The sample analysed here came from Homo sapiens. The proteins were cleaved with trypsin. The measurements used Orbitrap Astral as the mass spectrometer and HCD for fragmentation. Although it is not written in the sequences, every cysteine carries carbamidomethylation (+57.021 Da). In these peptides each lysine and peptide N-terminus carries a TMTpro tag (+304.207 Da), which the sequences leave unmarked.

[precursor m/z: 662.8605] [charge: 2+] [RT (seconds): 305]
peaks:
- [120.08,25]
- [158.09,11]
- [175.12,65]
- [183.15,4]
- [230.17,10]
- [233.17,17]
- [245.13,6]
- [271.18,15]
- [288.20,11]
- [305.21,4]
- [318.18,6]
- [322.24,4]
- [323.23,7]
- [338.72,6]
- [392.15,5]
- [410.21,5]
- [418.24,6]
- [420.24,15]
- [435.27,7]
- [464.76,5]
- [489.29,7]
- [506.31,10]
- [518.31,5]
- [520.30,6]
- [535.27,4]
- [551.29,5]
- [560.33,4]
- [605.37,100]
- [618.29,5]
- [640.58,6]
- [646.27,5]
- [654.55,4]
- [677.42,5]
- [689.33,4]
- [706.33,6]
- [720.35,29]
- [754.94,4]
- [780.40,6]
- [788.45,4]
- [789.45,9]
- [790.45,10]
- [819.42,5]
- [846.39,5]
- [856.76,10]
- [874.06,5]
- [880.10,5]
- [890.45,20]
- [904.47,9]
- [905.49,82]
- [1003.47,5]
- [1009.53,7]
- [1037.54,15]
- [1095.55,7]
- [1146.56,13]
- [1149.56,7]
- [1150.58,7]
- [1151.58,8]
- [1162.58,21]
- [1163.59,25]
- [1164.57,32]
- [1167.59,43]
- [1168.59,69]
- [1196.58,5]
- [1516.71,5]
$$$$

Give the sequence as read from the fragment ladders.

Precursor at m/z 662.8605 and 2+, hence neutral mass 1323.706 Da.

Stepping through the y ions from the C-terminus, beginning from water plus a proton (19.018):
y1 175.12: +156.10 = R
y2 288.20: +113.08 = L/I
y3 435.27: +147.07 = F
y4 506.31: +71.04 = A
y5 605.37: +99.06 = V
y? 905.49: +300.12 = a gap, perhaps H + Y, or N + W
End of the y ladder to MH+: 419.22 = D with the terminal +304.21

b series, reading in from the N-terminus, initial value a proton (1.007):
b1 420.24: +419.23 = D with the terminal +304.21
b? 720.35: +300.11 = a gap, perhaps H + Y, or N + W
b? 819.42: +99.07 = V
b? 890.45: +71.03 = A
MH+ - H2O - last b ion: 416.25 = an unassigned stretch

Putting the steps together: D{300.11}VAFLR. This is not a full sequence. Mass does not tell L from I, so L stands for either.

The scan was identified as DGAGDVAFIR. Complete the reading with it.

Gap 300.11 -> GAGD (300.107)
The whole peptide comes to 1323.711 Da, against 1323.706 measured.

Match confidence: very strong
Assignments:
immonium F	120.08
y_1-NH3	158.09
y_1	175.12
y_2-NH3	271.18
y_2	288.20
whole tag	305.21
y_3-NH3	418.24
b_1	420.24
y_3	435.27
y_4-NH3	489.29
y_4	506.31
a_3	520.30
y_5	605.37
b_5	720.35
b_6	819.42
b_7	890.45
y_9	905.49